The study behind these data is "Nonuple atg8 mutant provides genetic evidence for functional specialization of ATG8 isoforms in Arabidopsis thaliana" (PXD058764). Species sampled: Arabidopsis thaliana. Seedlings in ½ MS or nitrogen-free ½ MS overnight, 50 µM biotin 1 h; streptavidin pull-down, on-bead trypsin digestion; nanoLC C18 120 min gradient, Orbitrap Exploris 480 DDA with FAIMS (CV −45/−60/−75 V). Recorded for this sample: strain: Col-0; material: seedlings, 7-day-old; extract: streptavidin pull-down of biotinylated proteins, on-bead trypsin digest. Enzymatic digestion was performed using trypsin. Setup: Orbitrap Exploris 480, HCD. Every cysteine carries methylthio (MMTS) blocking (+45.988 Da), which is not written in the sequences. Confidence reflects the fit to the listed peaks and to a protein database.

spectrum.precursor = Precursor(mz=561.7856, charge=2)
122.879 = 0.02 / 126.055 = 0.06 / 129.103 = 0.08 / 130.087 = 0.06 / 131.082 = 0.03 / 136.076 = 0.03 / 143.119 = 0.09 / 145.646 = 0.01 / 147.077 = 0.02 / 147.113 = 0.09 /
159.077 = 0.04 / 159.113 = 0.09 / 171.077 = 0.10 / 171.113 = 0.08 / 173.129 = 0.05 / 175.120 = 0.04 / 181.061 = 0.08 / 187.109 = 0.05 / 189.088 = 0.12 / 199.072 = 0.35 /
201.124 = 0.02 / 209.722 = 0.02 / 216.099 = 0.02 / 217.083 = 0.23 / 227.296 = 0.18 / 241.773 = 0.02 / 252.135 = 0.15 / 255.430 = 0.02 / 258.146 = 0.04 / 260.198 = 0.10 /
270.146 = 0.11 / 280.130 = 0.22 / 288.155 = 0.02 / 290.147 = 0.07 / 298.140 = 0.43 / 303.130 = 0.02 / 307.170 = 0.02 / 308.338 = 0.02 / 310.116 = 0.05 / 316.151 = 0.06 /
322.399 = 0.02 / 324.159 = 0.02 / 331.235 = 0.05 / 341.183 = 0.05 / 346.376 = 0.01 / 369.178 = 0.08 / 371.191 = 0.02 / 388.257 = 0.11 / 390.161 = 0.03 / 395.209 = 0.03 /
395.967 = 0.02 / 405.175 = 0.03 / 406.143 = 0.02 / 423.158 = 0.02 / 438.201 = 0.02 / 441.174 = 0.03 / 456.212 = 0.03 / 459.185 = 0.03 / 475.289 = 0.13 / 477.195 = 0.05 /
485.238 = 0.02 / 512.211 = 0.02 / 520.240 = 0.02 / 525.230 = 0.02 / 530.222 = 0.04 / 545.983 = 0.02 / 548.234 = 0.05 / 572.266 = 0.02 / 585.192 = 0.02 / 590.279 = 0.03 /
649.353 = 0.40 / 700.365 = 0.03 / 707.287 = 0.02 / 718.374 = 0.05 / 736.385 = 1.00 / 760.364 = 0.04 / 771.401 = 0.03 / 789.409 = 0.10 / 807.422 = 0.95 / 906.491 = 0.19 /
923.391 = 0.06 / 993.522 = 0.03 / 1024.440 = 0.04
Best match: ESVASSSSGALK 99%
Formula: C45H79N13O20
Calculated mass: 1121.5564 Da
Precursor error: +0.2 ppm
Matched intensity: 71%
Backbone bonds with an ion: 10 of 11
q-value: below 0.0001
Neutral mass: 1121.557 Da
Marked peaks:
  129.103 y1-H2O
  130.087 y1-NH3
  131.082 internal AS-CO
  143.119 internal VA-CO
  147.113 y1
  159.077 internal AS
  159.113 internal SV-CO
  171.113 internal VA
  187.109 internal SV
  189.088 a2
  199.072 b2-H2O
  216.099 internal SGA
  217.083 b2
  258.146 internal SVA
  260.198 y2
  288.155 a3
  298.140 b3-H2O
  303.130 internal SSGA
  316.151 b3
  331.235 y3
  369.178 b4-H2O
  388.257 y4
  395.209 y9-H2O++
  456.212 b5-H2O
  475.289 y5
  649.353 y7
  718.374 y8-H2O
  736.385 y8
  789.409 y9-H2O
  807.422 y9
  906.491 y10
  993.522 y11